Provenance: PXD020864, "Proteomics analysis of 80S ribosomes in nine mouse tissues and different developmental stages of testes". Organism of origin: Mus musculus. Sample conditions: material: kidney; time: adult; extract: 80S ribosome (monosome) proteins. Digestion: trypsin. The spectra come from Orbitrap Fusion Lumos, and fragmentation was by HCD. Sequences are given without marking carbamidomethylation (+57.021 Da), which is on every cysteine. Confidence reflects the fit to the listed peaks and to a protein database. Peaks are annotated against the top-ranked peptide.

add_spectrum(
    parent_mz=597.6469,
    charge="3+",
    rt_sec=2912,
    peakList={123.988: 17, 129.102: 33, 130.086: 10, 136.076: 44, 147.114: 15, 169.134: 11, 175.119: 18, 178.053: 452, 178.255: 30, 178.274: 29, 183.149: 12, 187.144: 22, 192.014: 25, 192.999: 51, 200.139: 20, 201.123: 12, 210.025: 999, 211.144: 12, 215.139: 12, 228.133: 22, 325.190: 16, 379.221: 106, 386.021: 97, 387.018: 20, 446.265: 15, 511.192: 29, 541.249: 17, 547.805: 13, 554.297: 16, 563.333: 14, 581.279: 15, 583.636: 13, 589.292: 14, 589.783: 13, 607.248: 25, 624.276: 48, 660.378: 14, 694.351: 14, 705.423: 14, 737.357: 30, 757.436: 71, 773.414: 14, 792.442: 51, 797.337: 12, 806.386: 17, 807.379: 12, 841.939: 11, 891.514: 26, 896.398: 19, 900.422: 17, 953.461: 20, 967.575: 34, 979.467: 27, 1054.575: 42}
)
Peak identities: {"792.442": "y7", "624.276": "b5", "136.076": "immonium Y", "1054.575": "y9", "129.102": "y1-H2O", "737.357": "b6", "511.192": "b4", "891.514": "y8", "607.248": "b5-NH3", "900.422": "b7", "446.265": "y8²⁺", "147.114": "y1", "705.423": "y6", "130.086": "y1-NH3"}
Putative peptide: (+43.01)-HSENILYVSSETIKK
Confidence: less likely, 35%